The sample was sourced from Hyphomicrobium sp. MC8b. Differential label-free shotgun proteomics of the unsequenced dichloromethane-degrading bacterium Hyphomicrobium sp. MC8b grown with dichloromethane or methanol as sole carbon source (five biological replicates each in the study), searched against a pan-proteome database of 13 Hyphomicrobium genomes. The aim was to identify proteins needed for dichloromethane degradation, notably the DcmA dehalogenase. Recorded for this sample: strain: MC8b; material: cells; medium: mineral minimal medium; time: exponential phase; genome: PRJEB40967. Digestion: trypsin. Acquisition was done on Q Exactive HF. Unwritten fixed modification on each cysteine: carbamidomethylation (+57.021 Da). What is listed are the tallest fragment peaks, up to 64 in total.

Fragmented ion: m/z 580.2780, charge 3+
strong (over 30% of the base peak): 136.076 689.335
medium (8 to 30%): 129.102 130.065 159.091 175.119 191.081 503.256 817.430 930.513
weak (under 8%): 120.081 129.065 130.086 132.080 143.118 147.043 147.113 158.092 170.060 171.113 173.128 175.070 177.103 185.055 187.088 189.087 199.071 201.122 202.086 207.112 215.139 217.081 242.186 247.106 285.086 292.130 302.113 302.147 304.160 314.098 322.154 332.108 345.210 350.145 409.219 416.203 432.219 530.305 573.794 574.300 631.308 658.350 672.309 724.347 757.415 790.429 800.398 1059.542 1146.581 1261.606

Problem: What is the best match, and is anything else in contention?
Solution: GAYWDSEIKWAQER (secure)

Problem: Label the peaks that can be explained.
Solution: 175.119 is y1, 304.160 is y2, 432.219 is y3, 503.256 is y4, 689.335 is y5, 817.430 is y6, 409.219 is y6²⁺, 930.513 is y7, 1059.542 is y8, 1146.581 is y9, 573.794 is y9²⁺, 1261.606 is y10, 631.308 is y10²⁺, 724.347 is y11²⁺, 129.065 is b2, 292.130 is b3, 158.092 is y1-NH3, 672.309 is y5-NH3, 800.398 is y6-NH3, 189.087 is SE-CO internal, 199.071 is SE-H2O internal, 217.081 is SE internal, 242.186 is IK internal, 302.113 is WD internal, 314.098 is DSE-H2O internal, 332.108 is DSE internal, 136.076 is immonium Y, 159.091 is immonium W, 574.300 is y9²⁺ isotope

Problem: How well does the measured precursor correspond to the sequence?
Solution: Compared with the calculated m/z (580.2776), the error amounts to +0.6 ppm.

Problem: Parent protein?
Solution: Bifunctional protein PutA (SAMN04488557_0955, A0A1I7N0Q7, Hyphomicrobium facile), residues 367 to 380; it is shared, with other genes numbering 1.